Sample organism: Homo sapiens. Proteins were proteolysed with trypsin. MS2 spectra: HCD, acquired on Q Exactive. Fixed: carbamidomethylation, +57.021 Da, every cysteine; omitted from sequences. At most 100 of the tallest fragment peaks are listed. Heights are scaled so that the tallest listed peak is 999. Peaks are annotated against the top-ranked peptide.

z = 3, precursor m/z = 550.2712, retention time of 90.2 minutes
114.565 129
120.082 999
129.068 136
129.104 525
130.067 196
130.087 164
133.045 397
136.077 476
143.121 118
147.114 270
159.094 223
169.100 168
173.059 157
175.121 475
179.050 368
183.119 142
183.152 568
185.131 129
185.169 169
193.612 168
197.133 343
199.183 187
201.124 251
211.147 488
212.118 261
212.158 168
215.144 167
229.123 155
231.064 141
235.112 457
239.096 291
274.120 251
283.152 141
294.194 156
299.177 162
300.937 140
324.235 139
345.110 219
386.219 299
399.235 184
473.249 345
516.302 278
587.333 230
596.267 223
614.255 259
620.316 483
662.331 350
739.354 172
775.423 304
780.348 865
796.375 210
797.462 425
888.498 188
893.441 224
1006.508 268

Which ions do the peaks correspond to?
175.121: y1 | 386.219: y3 | 193.612: y3^2 | 473.249: y4 | 620.316: y5 | 780.348: y6 | 893.441: y7 | 173.059: b2 | 345.110: b4 | 299.177: int(INA) | 120.082: F immonium | 133.045: C(cam) immonium

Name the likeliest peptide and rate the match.
#1 DGGDIINALCFSPNR	confident